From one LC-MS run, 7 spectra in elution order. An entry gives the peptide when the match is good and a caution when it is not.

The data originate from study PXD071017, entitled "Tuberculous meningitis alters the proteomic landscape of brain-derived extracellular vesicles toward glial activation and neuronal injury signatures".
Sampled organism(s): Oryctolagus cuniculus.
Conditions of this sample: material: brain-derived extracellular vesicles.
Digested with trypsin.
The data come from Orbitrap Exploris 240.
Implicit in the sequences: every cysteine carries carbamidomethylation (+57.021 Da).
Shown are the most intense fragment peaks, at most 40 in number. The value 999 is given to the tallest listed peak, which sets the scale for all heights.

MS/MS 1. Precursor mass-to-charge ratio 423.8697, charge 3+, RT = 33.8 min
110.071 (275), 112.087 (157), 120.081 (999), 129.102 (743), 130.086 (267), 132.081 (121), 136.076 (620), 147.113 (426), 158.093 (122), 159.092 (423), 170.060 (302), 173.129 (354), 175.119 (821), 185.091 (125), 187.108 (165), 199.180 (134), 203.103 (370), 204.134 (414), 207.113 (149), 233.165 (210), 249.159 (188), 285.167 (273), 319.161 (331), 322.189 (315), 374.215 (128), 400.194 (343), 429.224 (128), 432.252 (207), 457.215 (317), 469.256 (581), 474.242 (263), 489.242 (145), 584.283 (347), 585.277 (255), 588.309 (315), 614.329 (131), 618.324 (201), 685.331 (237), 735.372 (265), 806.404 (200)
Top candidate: RQN[Deamidated]GQTDFFR, secure
Source protein: Tenascin-R (TNR, G1TEG5); Location: 1184-1193
Labelled peaks: {"y1": 175.119, "y2": 322.189, "y3": 469.256, "y4": 584.283, "y5": 685.331, "b2": 285.167, "b3": 400.194, "b4": 457.215, "b5": 585.277, "y1-NH3": 158.093, "a4": 429.224, "immonium R-NH3": 112.087, "immonium F": 120.081}

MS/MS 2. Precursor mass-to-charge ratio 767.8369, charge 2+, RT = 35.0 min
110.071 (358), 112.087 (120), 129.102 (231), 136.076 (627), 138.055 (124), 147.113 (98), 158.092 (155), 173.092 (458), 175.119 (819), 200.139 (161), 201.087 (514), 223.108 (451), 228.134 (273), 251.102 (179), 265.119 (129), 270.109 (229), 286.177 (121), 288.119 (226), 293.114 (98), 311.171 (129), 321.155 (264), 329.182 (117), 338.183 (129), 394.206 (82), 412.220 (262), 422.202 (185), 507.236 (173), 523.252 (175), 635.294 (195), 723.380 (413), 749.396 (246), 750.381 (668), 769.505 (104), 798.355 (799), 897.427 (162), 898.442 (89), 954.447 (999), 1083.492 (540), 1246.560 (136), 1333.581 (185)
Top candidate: AESYEGVYQCTAR selected as M+1, secure
Source protein: Neuronal cell adhesion molecule (NRCAM, A0A5F9DCZ1); Location: 114-126
Labelled peaks: {"y1": 175.119, "y4": 507.236, "y5": 635.294, "y6": 798.355, "y7": 897.427, "y8": 954.447, "y9": 1083.492, "y10": 1246.560, "y11": 1333.581, "b2": 201.087, "b3": 288.119, "y1-NH3": 158.092, "b3-H2O": 270.109, "a2": 173.092, "internal SY-CO": 223.108, "internal SY": 251.102, "internal YE-CO": 265.119, "internal YE": 293.114, "immonium R-NH3": 112.087, "immonium Y": 136.076}

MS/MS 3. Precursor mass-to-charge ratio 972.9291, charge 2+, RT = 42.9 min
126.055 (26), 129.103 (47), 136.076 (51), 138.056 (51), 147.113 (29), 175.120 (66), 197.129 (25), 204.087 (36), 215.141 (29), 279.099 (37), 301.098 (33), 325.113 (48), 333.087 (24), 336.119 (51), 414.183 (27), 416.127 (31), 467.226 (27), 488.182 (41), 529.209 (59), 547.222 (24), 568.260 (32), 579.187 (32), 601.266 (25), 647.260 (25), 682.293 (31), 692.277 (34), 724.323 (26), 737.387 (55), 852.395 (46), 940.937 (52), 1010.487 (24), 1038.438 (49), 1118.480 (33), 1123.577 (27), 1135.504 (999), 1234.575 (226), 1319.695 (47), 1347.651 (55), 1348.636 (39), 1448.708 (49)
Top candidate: YDGCTIVPGEQGAEYER selected as M+1, secure
Labelled peaks: {"y1": 175.120, "y3": 467.226, "y6": 724.323, "y7": 852.395, "y9": 1038.438, "y10": 1135.504, "y10++": 568.260, "y11": 1234.575, "y12": 1347.651, "y13": 1448.708, "b2": 279.099, "b3": 336.119, "y10-NH3": 1118.480, "b5-H2O": 579.187, "b6-H2O": 692.277, "internal VP": 197.129, "internal TI": 215.141, "internal DGC": 333.087, "immonium Y": 136.076}

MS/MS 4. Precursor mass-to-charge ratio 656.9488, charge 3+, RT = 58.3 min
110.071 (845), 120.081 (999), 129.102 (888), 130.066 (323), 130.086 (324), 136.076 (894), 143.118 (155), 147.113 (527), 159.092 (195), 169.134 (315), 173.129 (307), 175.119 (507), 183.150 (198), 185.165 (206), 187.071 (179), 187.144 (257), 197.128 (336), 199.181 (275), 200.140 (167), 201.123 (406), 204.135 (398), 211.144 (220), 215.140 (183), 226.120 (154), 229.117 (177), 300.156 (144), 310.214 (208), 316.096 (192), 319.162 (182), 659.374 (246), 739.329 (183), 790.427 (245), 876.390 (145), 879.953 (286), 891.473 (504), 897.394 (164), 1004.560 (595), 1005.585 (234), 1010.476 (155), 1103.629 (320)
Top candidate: EGM[Oxidation]SIVEAMEHFGSEN[Deamidated]GK, favoured; EGMSIVEAM[Oxidation]EHFGSEN[Deamidated]GK, outside chance
The fragments leave the site open.
Labelled peaks, taking the likeliest candidate: {"y1": 147.113, "y2": 204.135, "y3": 319.162, "y7": 739.329, "y8": 876.390, "b2": 187.071, "y1-H2O": 129.102, "y1-NH3": 130.086, "b3-H2O": 316.096, "internal VEA": 300.156, "immonium H": 110.071, "immonium F": 120.081}

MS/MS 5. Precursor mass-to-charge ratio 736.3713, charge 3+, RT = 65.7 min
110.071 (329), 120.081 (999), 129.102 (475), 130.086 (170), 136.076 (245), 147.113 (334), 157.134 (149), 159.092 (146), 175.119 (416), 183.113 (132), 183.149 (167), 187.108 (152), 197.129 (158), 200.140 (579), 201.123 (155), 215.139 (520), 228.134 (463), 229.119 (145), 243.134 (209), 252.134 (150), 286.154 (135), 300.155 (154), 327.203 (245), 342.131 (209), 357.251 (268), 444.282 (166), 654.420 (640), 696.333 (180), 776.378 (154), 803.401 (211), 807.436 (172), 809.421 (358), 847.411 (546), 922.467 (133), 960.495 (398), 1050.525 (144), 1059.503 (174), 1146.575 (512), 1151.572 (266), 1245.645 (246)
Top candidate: ELALSSPEDLTQDFEDLKR selected as M+1, probable
Source protein: Microtubule associated protein 1A (MAP1A, G1SNP7); Location: 514-532
Labelled peaks: {"y1": 175.119, "y6": 807.436, "y7": 922.467, "y8": 1050.525, "y9": 1151.572, "y13++": 803.401, "b2": 243.134, "y3-NH3++": 200.140, "a2": 215.139, "internal PED": 342.131, "immonium F": 120.081}

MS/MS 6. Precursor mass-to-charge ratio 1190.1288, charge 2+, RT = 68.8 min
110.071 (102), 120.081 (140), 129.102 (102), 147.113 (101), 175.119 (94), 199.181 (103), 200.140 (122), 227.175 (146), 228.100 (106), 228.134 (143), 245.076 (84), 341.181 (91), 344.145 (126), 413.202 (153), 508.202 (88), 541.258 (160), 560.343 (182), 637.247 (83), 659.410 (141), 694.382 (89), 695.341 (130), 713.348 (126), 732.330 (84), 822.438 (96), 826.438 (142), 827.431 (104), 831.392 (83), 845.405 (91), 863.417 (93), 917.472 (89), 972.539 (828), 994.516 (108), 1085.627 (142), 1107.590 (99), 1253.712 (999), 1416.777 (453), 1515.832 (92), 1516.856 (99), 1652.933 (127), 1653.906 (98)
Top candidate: LLSSAFDEVYPALPSEVQTAIK selected as M+1, probable
Source protein: Importin-5 (IPO5, G1SKP2); Location: 54-75
Labelled peaks: {"y1": 147.113, "y5": 560.343, "y6": 659.410, "y9": 972.539, "y10": 1085.627, "y12": 1253.712, "y13": 1416.777, "y14": 1515.832, "b2": 227.175, "b8": 863.417, "y1-H2O": 129.102, "b8-H2O": 845.405, "a2": 199.181, "internal VQ-CO": 200.140, "internal VQ": 228.134, "internal DE": 245.076, "internal DEV": 344.145, "internal PSEV": 413.202, "immonium F": 120.081}

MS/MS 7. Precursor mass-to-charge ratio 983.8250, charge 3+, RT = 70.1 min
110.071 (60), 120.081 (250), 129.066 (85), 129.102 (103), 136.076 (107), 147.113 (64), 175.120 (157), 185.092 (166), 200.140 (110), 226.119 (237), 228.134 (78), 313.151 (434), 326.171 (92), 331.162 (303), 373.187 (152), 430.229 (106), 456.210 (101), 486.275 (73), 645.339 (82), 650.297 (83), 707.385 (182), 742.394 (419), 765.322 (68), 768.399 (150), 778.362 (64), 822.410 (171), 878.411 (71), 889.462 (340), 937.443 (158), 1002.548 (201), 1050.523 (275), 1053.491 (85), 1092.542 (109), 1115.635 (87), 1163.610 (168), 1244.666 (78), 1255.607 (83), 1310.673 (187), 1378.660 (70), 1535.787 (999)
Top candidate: LYDKEEFQPLDPTQELIFPPELMR selected as M+1, uncertain; LYDKEEFQPLDPTQ[Deamidated]ELIFPPELMR, outside chance
Either deamidation, or the instrument picked a heavier isotope.
Labelled peaks, taking the likeliest candidate: {"y1": 175.120, "y5": 645.339, "y6": 742.394, "y7": 889.462, "y8": 1002.548, "y9": 1115.635, "y10": 1244.666, "b6": 778.362, "b8": 1053.491, "b11": 1378.660, "internal PLD": 326.171, "internal FQP": 373.187, "internal PTQE": 456.210, "internal FQPL": 486.275, "immonium F": 120.081, "immonium Y": 136.076}